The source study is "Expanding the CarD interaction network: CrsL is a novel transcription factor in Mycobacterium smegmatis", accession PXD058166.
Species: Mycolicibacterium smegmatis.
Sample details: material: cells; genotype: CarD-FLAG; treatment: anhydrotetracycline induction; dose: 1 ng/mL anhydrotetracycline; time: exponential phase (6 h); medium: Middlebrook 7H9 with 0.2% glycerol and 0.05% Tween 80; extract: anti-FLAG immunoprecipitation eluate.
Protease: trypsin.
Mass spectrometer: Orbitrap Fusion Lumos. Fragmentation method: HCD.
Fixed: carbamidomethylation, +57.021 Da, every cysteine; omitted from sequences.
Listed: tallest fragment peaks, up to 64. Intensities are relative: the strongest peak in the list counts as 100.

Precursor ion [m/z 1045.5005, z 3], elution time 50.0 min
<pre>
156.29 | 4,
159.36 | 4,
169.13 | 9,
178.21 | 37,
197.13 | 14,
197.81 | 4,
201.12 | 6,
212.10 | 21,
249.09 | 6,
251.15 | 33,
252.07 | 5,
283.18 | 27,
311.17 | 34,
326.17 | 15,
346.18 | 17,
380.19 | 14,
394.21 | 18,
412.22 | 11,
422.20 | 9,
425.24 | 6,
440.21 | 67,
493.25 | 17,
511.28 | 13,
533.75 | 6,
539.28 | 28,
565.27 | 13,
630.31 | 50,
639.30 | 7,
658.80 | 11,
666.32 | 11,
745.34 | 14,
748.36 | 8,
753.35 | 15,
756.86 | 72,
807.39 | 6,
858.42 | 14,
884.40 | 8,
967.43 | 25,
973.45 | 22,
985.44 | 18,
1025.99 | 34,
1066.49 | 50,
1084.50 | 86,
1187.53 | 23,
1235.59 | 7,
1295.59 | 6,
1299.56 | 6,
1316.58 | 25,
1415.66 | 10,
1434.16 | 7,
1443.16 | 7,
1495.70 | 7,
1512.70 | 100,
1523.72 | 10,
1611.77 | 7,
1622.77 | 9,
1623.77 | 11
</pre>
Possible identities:
#1 LHEGQTSMTVPGGVEVPVEVDDIDHFGNR, high
Modified residues: none; Formula: C134H208N38O47S; Monoisotopic mass: 3133.4775 Da; Error: +0.7 ppm; Cleavages seen: 20 of 28; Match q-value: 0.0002; Organism: Mycolicibacterium smegmatis; Precursor neutral mass: 3133.480 Da; Residues the ladder does not order: L1-H2, G4-Q5, P11-G13, V14-E15, V20-D21, G27-R29
Ion assignments: 169.13 (int. VP-CO), 197.13 (int. VP), 201.12 (int. TV), 212.10 (int. PGG), 251.15 (b(2)), 311.17 (int. VPGG), 326.17 (int. EVP), 346.18 (y(3)), 380.19 (b(3)), 425.24 (int. VEVP), 440.21 (int. PGGVE), 493.25 (y(4)), 533.75 (b(10)-H2O^2+), 539.28 (int. PGGVEV), 565.27 (b(5)), 630.31 (y(5)), 639.30 (b(13)-H2O^2+), 658.80 (y(11)^2+), 666.32 (b(6)), 745.34 (y(6)), 753.35 (b(7)), 756.86 (y(13)^2+), 858.42 (y(7)), 884.40 (b(8)), 967.43 (b(9)-H2O), 973.45 (y(8)), 985.44 (b(9)), 1025.99 (y(19)^2+), 1066.49 (b(10)-H2O), 1084.50 (b(10)), 1187.53 (y(10)), 1295.59 (b(13)), 1299.56 (y(11)-NH3), 1316.58 (y(11)), 1415.66 (y(12)), 1434.16 (y(27)-NH3^2+), 1512.70 (y(13)), 1523.72 (b(15)), 1611.77 (y(14)), 1622.77 (b(16)), 1623.77 (b(16) isotope)